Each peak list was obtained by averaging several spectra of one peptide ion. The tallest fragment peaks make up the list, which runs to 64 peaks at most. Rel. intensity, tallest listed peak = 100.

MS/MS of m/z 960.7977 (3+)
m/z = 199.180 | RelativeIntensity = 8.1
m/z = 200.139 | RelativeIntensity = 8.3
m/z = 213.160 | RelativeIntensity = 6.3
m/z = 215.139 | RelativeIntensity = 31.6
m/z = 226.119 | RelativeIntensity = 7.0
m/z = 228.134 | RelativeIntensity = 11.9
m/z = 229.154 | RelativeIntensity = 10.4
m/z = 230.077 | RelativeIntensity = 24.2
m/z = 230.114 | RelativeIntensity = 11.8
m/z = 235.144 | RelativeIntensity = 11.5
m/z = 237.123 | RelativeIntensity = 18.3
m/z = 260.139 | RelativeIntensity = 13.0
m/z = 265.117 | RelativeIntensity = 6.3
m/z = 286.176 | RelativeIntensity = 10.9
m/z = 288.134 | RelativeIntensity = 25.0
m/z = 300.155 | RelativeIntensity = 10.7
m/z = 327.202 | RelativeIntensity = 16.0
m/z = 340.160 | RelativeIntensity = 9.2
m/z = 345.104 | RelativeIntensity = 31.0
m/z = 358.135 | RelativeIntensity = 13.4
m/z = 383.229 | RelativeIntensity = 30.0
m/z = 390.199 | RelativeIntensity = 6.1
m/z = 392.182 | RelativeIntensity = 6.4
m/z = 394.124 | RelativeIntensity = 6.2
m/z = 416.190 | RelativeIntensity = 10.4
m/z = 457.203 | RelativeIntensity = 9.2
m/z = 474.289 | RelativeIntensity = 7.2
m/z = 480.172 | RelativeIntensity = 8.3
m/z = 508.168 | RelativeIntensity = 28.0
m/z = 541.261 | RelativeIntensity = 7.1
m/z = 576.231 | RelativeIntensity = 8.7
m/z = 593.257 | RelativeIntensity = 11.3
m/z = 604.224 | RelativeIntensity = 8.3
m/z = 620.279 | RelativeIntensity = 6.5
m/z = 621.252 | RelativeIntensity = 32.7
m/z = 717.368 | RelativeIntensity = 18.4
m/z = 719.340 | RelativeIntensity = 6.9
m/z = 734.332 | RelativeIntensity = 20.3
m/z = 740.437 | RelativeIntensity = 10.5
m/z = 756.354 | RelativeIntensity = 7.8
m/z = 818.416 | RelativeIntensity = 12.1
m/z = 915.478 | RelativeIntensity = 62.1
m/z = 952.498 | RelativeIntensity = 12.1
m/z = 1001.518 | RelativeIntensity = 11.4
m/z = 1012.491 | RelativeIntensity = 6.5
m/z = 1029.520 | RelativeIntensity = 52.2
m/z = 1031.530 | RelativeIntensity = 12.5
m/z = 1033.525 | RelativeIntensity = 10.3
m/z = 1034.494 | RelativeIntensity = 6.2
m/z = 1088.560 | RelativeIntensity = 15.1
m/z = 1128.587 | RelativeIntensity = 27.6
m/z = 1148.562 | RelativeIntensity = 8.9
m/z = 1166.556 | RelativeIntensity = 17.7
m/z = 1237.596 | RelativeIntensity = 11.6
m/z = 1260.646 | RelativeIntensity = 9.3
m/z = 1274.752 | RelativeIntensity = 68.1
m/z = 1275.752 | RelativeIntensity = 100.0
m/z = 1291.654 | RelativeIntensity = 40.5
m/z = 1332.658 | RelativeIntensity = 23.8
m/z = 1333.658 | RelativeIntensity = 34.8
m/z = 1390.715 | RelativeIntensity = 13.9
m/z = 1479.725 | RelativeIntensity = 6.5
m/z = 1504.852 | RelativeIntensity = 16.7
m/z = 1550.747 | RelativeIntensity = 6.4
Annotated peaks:
474.289	y4
915.478	y8
1029.520	y9 +N
1128.587	y10 +V
1291.654	y11 +Y
1390.715	y12 +V
230.077	b2 +ND
345.104	b3 +D
508.168	b4 +Y
621.252	b5 +L
734.332	b6 +I
1012.491	y9-NH3
604.224	b5-NH3
480.172	a4
593.257	a5
300.155	int. LDA
392.182	int. DYL
394.124	int. DDY
541.261	int. PTNEV
Candidates, best first:
#1 NDDYLILDAVN[Deamidated]N[Deamidated]QVYVNPTNEVIDK (prob. 0.99)
Theoretical neutral mass: 2879.3713 Da; Share of listed intensity explained: 36%; Cleavages seen: 11 of 24; Protein: Phosphoenolpyruvate-protein phosphotransferase (ptsI, P08839); Residues whose order the peaks leave open: N1-D2, L7-Q13, P18-E21, V22-K25

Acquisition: The sample was prepared from Escherichia coli. Fragmentation = HCD.